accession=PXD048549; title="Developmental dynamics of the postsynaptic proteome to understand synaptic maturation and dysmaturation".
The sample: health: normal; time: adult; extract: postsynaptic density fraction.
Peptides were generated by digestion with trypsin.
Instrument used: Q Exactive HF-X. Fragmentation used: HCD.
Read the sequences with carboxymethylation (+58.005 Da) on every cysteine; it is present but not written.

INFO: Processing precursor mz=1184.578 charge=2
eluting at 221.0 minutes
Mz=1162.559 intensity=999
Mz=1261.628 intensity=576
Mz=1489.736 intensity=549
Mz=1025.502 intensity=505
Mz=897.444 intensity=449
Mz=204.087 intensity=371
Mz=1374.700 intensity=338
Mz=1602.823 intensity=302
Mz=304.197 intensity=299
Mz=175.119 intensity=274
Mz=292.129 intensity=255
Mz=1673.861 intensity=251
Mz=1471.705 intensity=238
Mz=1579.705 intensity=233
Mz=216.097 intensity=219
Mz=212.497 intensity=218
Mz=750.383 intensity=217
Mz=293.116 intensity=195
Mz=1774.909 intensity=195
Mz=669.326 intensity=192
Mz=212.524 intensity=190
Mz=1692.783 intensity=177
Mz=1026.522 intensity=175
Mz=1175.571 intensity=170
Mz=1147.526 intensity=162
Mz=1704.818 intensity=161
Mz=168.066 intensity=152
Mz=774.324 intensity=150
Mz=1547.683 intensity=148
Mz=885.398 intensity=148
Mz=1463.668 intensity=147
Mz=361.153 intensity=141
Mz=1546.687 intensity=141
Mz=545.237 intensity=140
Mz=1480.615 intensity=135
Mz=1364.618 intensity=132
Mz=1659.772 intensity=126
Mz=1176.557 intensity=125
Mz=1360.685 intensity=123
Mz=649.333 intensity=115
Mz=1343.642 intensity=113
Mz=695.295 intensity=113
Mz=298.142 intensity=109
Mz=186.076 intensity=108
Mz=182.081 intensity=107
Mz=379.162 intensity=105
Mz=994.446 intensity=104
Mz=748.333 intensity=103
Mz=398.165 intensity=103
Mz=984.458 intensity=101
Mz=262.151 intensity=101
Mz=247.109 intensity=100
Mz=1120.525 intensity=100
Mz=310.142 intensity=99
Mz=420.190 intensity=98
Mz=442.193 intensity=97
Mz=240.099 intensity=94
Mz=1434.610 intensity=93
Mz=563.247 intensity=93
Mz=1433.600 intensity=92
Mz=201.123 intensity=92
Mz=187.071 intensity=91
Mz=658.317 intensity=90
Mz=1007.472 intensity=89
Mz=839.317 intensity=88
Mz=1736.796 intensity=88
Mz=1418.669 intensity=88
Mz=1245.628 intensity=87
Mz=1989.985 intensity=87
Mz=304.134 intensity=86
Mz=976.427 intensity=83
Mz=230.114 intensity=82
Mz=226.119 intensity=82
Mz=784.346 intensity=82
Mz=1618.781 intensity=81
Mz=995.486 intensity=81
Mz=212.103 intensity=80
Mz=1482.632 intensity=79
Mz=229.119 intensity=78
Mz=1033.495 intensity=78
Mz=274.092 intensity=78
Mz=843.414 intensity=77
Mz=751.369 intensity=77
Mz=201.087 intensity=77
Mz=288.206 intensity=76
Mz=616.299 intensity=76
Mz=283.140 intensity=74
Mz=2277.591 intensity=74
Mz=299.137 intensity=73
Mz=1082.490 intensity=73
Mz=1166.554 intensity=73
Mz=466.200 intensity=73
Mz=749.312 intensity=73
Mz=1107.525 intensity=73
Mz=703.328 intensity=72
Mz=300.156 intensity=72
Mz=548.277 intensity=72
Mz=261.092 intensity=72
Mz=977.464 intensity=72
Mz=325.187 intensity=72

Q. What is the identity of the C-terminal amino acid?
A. Arginine [R].

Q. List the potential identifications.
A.
  NTYSQTALDIVHQFTTSQASR (prob. 0.99)

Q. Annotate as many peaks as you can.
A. 1162.559 -> y10, 1261.628 -> y11, 1489.736 -> y13, 1025.502 -> y9, 897.444 -> y8, 1374.700 -> y12, 1602.823 -> y14, 175.119 -> y1, 1673.861 -> y15, 1471.705 -> b13, 216.097 -> b2, 750.383 -> y7, 1774.909 -> y16, 1175.571 -> precursor-H2O++, 361.153 -> b3-H2O, 649.333 -> y6, 1343.642 -> b12, 695.295 -> b6, 379.162 -> b3, 994.446 -> b9, 748.333 -> b7-H2O, 262.151 -> y2, 201.123 -> int LD-CO, 1007.472 -> y9-H2O, 1989.985 -> y18, 976.427 -> b9-H2O, 230.114 -> int QT, 1618.781 -> b14, 995.486 -> y18++, 212.103 -> int QT-H2O, 229.119 -> int LD, 466.200 -> b4, 749.312 -> b7-NH3, 1107.525 -> b10, 300.156 -> int ALD, 548.277 -> y5

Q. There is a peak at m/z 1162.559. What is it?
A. At m/z 1162.559 the ion is y10, which denotes the last 10 residues (HQFTTSQASR), charge 1+.

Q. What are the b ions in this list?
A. b2, b3, b4, b6, b9, b10, b12, b13 and b14.

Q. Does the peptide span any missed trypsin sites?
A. No, none.

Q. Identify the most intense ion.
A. Ion y10 is the peak at m/z 1162.559: the last 10 residues (HQFTTSQASR), charge 1+.